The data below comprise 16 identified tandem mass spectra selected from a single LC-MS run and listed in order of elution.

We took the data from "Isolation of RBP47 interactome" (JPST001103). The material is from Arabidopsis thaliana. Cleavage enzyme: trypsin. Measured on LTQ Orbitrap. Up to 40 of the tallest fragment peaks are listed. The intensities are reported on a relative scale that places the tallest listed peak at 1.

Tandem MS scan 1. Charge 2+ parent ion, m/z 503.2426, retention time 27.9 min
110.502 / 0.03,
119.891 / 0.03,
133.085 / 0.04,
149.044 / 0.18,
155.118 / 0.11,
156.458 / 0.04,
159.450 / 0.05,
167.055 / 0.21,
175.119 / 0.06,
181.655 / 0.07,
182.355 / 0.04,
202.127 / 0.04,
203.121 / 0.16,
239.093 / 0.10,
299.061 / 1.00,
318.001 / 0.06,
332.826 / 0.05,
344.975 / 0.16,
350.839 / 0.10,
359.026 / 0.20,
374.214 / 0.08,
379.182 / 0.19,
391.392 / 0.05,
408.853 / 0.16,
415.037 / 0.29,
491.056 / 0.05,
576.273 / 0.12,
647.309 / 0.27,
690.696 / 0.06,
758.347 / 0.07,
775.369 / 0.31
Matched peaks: 175.119: y1, 374.214: y3, 576.273: y5, 647.309: y6, 775.369: y7, 758.347: y7-NH3, 379.182: y7-H2O++, 203.121: a2
Best hit: VMQASDAQR, 0.99
Formula: C39H68N14O15S
Error: -0.3 ppm
Explained intensity: 29%
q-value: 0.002

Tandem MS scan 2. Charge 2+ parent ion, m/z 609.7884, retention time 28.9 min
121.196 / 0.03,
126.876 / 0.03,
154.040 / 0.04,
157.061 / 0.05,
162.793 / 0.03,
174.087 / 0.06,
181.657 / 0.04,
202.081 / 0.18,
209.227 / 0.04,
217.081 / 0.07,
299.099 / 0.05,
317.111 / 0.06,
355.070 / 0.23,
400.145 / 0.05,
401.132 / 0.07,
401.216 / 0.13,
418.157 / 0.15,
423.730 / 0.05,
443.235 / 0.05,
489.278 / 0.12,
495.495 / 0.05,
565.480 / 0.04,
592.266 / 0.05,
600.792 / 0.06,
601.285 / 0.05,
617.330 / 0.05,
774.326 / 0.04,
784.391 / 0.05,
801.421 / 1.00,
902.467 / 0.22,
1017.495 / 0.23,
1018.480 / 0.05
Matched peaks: 489.278: y4, 617.330: y5, 801.421: y7, 401.216: y7++, 902.467: y8, 1017.495: y9, 202.081: b2, 317.111: b3, 418.157: b4, 784.391: y7-NH3, 299.099: b3-H2O, 400.145: b4-H2O, 401.132: b4-NH3, 174.087: a2, 217.081: DT internal
Best hit: NSDTPSQSVQR, 0.99
Formula: C47H79N17O21
Error: -1.1 ppm
Explained intensity: 73%
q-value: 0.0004

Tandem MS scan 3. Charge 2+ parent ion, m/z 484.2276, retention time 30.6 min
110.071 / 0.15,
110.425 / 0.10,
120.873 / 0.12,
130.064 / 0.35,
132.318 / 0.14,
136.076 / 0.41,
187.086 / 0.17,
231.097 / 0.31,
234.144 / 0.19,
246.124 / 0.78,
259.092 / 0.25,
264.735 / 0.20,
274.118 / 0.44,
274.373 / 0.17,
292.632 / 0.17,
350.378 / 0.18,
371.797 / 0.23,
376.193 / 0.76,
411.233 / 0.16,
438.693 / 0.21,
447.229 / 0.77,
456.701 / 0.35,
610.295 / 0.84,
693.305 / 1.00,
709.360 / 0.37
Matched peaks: 376.193: y4, 447.229: y5, 610.295: y6, 709.360: y7, 259.092: b2, 231.097: a2, 136.076: Y immonium
Best hit: EEVYAGGSR, 0.99
Formula: C40H62N12O16
Error: -0.0 ppm
Explained intensity: 42%
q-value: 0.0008

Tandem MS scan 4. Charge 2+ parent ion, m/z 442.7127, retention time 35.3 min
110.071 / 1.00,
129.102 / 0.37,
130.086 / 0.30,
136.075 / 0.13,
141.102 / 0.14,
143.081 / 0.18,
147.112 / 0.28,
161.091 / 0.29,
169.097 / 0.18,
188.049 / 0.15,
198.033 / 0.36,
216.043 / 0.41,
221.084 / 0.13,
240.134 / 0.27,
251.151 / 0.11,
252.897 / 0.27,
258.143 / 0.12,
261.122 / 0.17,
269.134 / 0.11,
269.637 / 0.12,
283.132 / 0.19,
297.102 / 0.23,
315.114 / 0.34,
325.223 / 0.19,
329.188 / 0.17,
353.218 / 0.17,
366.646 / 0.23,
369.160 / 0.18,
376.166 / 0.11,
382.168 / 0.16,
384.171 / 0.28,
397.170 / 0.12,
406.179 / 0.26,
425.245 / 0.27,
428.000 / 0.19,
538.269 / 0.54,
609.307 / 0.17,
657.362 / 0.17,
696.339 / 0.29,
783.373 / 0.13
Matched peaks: 147.112: y1, 538.269: y4, 269.637: y4++, 609.307: y5, 696.339: y6, 783.373: y7, 129.102: y1-H2O, 130.086: y1-NH3, 261.122: y2-NH3, 161.091: a2, 136.075: Y immonium
Best hit: TSSAPYMK, 0.99
Formula: C38H61N9O13S
Error: -0.1 ppm
Explained intensity: 29%
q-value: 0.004

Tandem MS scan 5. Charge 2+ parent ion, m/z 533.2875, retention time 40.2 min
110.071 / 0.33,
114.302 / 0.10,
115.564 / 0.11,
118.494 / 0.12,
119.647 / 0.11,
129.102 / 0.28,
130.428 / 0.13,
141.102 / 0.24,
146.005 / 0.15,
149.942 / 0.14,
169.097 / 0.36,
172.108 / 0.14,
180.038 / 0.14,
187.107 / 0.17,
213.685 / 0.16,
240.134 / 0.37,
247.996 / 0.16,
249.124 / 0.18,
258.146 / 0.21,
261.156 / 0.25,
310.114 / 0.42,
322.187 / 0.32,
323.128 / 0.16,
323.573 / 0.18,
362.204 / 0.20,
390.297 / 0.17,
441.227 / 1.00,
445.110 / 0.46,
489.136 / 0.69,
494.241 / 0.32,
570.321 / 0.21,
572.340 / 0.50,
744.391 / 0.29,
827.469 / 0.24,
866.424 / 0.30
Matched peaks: 261.156: y2, 362.204: y3, 572.340: y5, 744.391: y7, 441.227: y8++, 322.187: b3, 494.241: b5, 129.102: y1-H2O, 310.114: HGD internal, 110.071: H immonium
Best hit: AIHGDPLTNK, 0.99
Formula: C46H76N14O15
Error: -0.9 ppm
Explained intensity: 42%
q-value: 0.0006

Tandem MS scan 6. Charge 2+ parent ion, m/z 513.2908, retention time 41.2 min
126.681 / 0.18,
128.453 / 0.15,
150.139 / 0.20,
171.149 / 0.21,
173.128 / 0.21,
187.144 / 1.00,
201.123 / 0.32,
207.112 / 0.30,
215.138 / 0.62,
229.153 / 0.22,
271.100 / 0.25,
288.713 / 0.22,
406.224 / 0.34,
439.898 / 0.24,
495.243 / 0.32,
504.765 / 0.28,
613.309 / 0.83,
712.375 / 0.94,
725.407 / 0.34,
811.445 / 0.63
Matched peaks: 613.309: y5, 712.375: y6, 811.445: y7, 406.224: y7++, 215.138: b2, 187.144: a2
Best hit: TLVVVSHDR, 0.90
Formula: C44H76N14O14
Error: +0.5 ppm
Explained intensity: 56%
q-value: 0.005
Protein's organism: Arabidopsis thaliana

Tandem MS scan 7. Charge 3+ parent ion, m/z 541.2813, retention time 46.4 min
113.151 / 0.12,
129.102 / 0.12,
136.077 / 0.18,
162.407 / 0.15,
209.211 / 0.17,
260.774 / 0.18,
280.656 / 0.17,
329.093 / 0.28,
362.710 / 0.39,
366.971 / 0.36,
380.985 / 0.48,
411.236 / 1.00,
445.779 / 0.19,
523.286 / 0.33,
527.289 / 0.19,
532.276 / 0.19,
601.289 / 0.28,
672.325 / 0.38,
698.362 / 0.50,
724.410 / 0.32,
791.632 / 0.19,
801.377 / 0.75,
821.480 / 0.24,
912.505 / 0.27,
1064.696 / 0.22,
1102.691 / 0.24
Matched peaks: 724.410: y6, 362.710: y6++, 411.236: y7++, 601.289: b5, 672.325: b6, 801.377: b7
Best hit: SREEVAEPPQVQPR, 0.90
Formula: C68H112N22O24
Error: +0.1 ppm
Explained intensity: 39%
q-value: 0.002

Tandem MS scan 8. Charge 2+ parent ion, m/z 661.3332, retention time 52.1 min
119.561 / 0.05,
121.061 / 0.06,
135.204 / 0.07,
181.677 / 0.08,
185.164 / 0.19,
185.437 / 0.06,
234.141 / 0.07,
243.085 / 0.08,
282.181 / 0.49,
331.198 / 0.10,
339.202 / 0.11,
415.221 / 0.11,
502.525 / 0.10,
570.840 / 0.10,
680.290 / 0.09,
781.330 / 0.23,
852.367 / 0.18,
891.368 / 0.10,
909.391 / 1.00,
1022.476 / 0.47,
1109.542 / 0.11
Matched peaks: 680.290: y6, 781.330: y7, 852.367: y8, 909.391: y9, 1022.476: y10, 891.368: y9-H2O, 282.181: b3-H2O
Best hit: LSVIGATSDSESR, 0.90
Formula: C53H92N16O23
Error: -0.2 ppm
Explained intensity: 67%
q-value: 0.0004

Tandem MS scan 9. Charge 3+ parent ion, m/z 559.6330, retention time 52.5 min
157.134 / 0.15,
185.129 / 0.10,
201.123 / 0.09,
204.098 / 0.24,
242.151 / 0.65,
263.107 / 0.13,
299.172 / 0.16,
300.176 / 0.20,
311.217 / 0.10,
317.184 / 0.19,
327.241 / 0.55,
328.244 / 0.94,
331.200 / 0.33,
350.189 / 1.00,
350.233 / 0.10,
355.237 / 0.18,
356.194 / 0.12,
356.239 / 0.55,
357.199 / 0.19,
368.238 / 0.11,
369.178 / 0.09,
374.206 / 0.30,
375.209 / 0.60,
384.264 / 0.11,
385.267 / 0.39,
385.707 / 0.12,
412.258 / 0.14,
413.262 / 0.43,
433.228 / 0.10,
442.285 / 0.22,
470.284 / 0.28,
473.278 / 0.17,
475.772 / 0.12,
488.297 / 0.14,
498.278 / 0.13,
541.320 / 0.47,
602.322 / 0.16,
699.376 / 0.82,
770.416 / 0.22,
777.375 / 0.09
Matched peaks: 331.200: y3, 473.278: y5, 602.322: y6, 699.376: y7, 350.189: y7++, 770.416: y8, 385.707: y8++, 777.375: b7-NH3
Best hit: NPDEKPLIAPEAAPSK, 0.90
Formula: C74H121N19O25
Error: -0.6 ppm
Explained intensity: 26%
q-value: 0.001

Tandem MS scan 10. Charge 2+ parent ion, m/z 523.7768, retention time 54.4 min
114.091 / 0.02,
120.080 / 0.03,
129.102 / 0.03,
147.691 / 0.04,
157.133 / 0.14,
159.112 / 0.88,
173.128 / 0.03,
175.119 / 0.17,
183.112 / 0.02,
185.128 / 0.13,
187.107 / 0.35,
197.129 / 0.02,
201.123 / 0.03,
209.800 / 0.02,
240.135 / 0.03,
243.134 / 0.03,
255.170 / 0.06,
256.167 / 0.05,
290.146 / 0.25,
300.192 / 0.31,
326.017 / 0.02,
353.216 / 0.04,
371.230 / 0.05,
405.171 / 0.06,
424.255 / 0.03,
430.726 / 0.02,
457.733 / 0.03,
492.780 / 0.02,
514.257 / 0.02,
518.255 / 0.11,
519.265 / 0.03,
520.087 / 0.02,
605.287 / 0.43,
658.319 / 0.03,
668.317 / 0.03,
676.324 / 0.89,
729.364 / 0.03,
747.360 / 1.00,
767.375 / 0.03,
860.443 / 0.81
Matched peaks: 175.119: y1, 290.146: y2, 405.171: y3, 518.255: y4, 605.287: y5, 676.324: y6, 747.360: y7, 860.443: y8, 430.726: y8++, 187.107: b2, 300.192: b3, 371.230: b4, 658.319: y6-H2O, 353.216: b4-H2O, 424.255: b5-H2O, 159.112: a2, 157.133: LA-CO internal, 173.128: SI-CO internal, 183.112: SI-H2O internal, 185.128: LA internal, 201.123: SI internal, 256.167: LAA internal
Best hit: SVLAASIDDR, 0.99
Formula: C43H75N13O17
Error: -1.3 ppm
Explained intensity: 92%
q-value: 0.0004

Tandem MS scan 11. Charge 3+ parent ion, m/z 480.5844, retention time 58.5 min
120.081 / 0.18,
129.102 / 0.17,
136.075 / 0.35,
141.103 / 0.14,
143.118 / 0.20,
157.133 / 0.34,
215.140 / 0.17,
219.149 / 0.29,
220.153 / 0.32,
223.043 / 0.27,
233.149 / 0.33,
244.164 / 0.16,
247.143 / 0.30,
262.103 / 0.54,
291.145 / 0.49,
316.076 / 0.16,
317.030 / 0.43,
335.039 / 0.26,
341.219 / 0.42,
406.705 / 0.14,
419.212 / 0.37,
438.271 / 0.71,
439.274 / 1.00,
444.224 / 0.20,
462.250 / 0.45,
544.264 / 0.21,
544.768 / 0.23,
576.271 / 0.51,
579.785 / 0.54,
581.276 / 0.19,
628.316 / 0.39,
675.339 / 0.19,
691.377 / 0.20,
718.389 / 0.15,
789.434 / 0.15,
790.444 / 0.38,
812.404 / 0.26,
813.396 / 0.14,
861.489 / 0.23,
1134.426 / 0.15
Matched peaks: 576.271: y5, 675.339: y6, 812.404: y7, 406.705: y7++, 544.264: y10++, 579.785: y11++, 628.316: y12++, 419.212: y12+++, 157.133: a2, 444.224: PAAGF internal, 120.081: F immonium, 544.768: y10++ iso1
Best hit: AIPAAGFHVTEGNR, 0.90
Formula: C63H98N20O19
Error: -0.2 ppm
Explained intensity: 29%
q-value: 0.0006

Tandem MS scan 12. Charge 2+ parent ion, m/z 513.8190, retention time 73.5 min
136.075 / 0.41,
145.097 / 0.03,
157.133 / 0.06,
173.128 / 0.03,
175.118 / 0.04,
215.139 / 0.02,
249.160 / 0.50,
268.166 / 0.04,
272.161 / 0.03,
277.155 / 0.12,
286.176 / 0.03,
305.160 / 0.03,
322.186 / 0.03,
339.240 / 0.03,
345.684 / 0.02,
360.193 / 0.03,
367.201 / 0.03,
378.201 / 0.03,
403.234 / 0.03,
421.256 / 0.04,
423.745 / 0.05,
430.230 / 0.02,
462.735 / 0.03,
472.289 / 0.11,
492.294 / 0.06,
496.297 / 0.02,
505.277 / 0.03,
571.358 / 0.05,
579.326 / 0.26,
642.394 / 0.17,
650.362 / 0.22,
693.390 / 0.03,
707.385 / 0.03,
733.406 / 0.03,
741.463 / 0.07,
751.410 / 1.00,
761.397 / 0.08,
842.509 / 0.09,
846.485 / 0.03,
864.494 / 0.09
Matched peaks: 175.118: y1, 472.289: y4, 571.358: y5, 642.394: y6, 741.463: y7, 842.509: y8, 286.176: b3, 268.166: b3-H2O, 157.133: a2
Best hit: ALTVAVPISR, 0.99
Formula: C46H83N13O13
Error: +0.1 ppm
Explained intensity: 16%
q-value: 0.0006
Apparently also in the isolation window: YLTASAVFR (2+), giving 277.155: b2, 322.186: y2, 378.201: b3, 421.256: y3, 492.294: y4, 579.326: y5, 650.362: y6, 751.410: y7, 864.494: y8

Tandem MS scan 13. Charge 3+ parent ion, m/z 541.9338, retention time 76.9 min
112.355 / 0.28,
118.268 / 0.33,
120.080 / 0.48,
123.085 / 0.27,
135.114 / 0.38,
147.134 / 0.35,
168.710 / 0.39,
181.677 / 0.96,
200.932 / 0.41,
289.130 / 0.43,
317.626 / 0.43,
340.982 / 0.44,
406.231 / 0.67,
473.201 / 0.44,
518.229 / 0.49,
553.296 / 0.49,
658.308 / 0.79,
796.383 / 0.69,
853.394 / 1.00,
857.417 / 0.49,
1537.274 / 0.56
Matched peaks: 406.231: y4, 553.296: y5, 796.383: y7, 853.394: y8, 658.308: b6, 120.080: F immonium
Best hit: LSNVEDLGNEFSTAK, 0.90
Formula: C69H110N18O27
Error: +0.5 ppm
Explained intensity: 38%
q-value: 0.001

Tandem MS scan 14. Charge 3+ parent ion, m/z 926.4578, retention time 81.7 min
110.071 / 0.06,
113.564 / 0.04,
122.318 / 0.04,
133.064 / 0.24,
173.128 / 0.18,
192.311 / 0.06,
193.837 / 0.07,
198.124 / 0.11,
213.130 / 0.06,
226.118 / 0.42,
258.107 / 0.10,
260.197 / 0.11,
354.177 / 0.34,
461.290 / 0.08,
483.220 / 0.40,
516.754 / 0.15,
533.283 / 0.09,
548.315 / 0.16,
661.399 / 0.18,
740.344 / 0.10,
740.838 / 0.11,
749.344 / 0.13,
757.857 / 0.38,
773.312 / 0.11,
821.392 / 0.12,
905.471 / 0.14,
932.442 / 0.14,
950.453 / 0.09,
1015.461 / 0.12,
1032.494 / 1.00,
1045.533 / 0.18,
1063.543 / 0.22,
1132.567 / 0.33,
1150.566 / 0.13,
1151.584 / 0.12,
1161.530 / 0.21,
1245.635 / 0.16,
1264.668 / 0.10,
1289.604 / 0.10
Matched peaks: 260.197: y2, 533.283: y5, 821.392: y8, 1032.494: y10, 516.754: y10++, 1161.530: y11, 1289.604: y12, 757.857: y14++, 548.315: b5, 661.399: b6, 905.471: b8, 1063.543: b10, 1150.566: b11, 1015.461: y10-NH3, 749.344: y14-NH3++, 1045.533: b10-H2O, 1132.567: b11-H2O, 1245.635: b12-H2O, 173.128: a2, 198.124: PQ-CO internal, 226.118: PQ internal, 258.107: QE internal, 354.177: PQQ internal, 461.290: LPLH internal, 483.220: PQQE internal, 110.071: H immonium
Best hit: SLPLHIEDSASLPQQEPNSNSSGEIK, 0.90
Formula: C117H189N33O45
Error: +0.0 ppm
Explained intensity: 81%
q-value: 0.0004
Protein's organism: Arabidopsis thaliana

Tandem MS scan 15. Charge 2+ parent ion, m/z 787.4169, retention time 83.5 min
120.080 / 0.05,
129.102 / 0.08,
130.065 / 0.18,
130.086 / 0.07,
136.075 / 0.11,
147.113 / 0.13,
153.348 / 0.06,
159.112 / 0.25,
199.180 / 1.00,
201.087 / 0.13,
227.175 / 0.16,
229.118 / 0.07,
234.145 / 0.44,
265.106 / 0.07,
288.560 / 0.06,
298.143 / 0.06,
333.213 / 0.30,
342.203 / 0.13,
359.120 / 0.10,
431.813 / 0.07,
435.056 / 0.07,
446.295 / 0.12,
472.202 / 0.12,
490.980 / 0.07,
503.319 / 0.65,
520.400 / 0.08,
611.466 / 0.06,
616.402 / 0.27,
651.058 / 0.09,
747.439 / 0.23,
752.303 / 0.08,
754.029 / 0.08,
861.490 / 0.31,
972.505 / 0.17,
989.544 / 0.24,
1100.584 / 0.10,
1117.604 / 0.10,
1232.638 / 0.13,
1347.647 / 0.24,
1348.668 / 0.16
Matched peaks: 147.113: y1, 234.145: y2, 333.213: y3, 446.295: y4, 503.319: y5, 616.402: y6, 747.439: y7, 861.490: y8, 989.544: y9, 1117.604: y10, 1232.638: y11, 1347.647: y12, 227.175: b2, 342.203: b3, 129.102: y1-H2O, 130.086: y1-NH3, 1100.584: y10-NH3, 199.180: a2, 229.118: ID internal, 359.120: DDQ internal, 472.202: IDDQ internal
Best hit: LIDDQQNMIGLVSK, 0.99
Formula: C67H116N18O23S
Error: +0.7 ppm
Explained intensity: 72%
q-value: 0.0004

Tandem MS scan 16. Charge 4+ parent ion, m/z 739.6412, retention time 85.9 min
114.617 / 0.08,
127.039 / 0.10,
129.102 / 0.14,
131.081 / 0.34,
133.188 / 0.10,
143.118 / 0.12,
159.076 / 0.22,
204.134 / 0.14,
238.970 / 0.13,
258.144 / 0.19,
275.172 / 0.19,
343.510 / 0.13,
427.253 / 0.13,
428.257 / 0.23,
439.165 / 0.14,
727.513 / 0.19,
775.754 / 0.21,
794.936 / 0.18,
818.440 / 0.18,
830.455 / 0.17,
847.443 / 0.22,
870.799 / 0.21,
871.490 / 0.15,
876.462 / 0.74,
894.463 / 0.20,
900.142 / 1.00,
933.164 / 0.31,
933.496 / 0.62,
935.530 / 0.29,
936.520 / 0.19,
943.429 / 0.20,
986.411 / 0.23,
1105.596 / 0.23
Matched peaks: 204.134: y2, 275.172: y3, 794.936: y15++, 830.455: y16++, 935.530: y18++, 1105.596: y21++, 818.440: y23+++, 847.443: y24+++, 876.462: y25+++, 900.142: y26+++, 933.164: y27+++, 159.076: b2, 258.144: b3, 894.463: b26+++, 129.102: y1-H2O, 131.081: a2, 933.496: y27+++ iso1
Best hit: SAVASSENPDKPIALAVERPTYDGVIAGK, 0.90
Formula: C129H211N35O44
Error: +0.3 ppm
Explained intensity: 68%
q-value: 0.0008
Protein's organism: Arabidopsis thaliana